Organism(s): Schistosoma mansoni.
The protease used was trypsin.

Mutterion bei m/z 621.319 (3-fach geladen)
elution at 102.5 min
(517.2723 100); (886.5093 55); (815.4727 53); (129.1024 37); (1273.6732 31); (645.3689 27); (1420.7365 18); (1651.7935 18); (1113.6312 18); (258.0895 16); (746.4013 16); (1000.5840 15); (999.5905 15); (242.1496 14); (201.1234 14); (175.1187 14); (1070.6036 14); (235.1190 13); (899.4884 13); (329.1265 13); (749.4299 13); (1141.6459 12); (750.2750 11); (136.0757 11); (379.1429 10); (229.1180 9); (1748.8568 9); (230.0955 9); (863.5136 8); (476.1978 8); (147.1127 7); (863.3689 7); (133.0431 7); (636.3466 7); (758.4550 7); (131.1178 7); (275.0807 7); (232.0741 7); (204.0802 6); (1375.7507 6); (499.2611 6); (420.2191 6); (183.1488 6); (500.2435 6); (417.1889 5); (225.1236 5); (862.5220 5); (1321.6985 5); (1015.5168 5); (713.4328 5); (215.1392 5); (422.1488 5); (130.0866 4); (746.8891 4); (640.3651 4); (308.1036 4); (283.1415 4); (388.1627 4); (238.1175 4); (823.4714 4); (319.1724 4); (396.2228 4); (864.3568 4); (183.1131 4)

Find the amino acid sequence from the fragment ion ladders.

The precursor appears at m/z 621.319 with charge 3+; its neutral mass is 1860.935 Da.

From the C-terminus, the y series, with water plus one proton (19.018) as its origin:
y1 175.1187: +156.1009 = R
y3 319.1724: +144.0537 = a gap that may be G + S (this step gives no order)
y4 420.2191: +101.0467 = T
y5 517.2723: +97.0532 = P
y6 645.3689: +128.0966 = K
y7 758.4550: +113.0861 = L/I
y8 815.4727: +57.0177 = G
y9 886.5093: +71.0366 = A
y10 999.5905: +113.0812 = L/I
y11 1113.6312: +114.0407 = N
y12 1273.6732: +160.0420 = C(+57.02)
y13 1420.7365: +147.0633 = F
y15 1651.7935: +231.0570 = a gap that may be A + C(+57.02) (this step gives no order)
y16 1748.8568: +97.0633 = P
Remainder from the last y ion to MH+: 113.09 = L/I

Partial sequence: LP[231.0570]FC(+57.02)NLAGLKPT[144.0537]R. Each L may be isoleucine.

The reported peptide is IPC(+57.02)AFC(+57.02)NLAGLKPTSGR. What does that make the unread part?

Gap 231.0570 -> C(+57.02)A (231.068)
Gap 144.0537 -> SG (144.053)
The whole peptide comes to 1860.934 Da, against 1860.935 measured.

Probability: 0.99
Annotation: 133.04 (C(cam) immonium) | 175.12 (y1) | 183.15 (a2) | 204.08 (int(C(+57.02)A-CO)) | 230.10 (int(PC(+57.02)-CO)) | 232.07 (int(C(+57.02)A)) | 258.09 (int(PC(+57.02))) | 275.08 (int(C(+57.02)N)) | 308.10 (int(FC(+57.02))) | 319.17 (y3) | 329.13 (int(PC(+57.02)A)) | 379.14 (int(C(+57.02)AF)) | 388.16 (int(C(+57.02)NL)) | 420.22 (y4) | 422.15 (int(FC(+57.02)N)) | 476.20 (int(PC(+57.02)AF)) | 499.26 (y5-H2O) | 500.24 (y5-NH3) | 517.27 (y5) | 645.37 (y6) | 758.46 (y7) | 815.47 (y8) | 886.51 (y9) | 999.59 (y10) | 1113.63 (y11) | 1273.67 (y12) | 1420.74 (y13) | 1651.79 (y15) | 1748.86 (y16)
Apparently also in the isolation window: LQLEPHAAHLLYIANR/3 at m/z 620.35, with 242.15 (b2) | 636.35 (y5) | 749.43 (y6) | 1070.60 (y9) | 1141.65 (y10) | 1375.75 (y12)